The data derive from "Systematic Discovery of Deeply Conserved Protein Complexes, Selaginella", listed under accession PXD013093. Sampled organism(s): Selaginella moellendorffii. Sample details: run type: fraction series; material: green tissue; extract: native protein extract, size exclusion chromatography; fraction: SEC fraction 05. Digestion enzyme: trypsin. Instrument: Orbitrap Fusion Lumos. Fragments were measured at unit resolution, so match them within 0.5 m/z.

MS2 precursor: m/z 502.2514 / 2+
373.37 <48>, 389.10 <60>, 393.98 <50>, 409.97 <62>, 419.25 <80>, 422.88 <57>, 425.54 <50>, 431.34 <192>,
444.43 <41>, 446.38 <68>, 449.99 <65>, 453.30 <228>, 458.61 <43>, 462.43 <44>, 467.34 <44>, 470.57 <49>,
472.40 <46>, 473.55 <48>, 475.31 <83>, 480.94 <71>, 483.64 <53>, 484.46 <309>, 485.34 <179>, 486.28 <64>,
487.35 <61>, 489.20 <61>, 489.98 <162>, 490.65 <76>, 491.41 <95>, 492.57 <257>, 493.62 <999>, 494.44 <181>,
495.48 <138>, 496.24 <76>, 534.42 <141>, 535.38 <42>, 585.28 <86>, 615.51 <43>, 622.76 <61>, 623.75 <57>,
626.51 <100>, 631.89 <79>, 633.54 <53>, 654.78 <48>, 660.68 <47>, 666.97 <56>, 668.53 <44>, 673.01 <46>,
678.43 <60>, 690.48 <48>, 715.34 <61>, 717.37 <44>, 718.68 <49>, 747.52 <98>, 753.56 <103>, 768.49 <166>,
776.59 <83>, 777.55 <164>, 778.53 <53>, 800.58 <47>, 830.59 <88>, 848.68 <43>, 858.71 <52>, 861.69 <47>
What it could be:
  AANGGVDFPR, very strong
Modified residues: none
Formula: C43H66N14O14
Intensity explained: 32%
Bond coverage: 5 of 9
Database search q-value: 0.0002
Measured neutral mass: 1002.488 Da
Residues the ladder does not order: G5-V6, F8-R10
Peak assignments: y3 at 419.25 | y8²⁺ at 431.34 | b6-NH3 at 453.30 | parent-H2O²⁺ at 493.62 | y4 at 534.42 | y4 M+1 at 535.38 | b7 at 585.28 | y6 at 690.48 | b8-NH3 at 715.34 | y7 at 747.52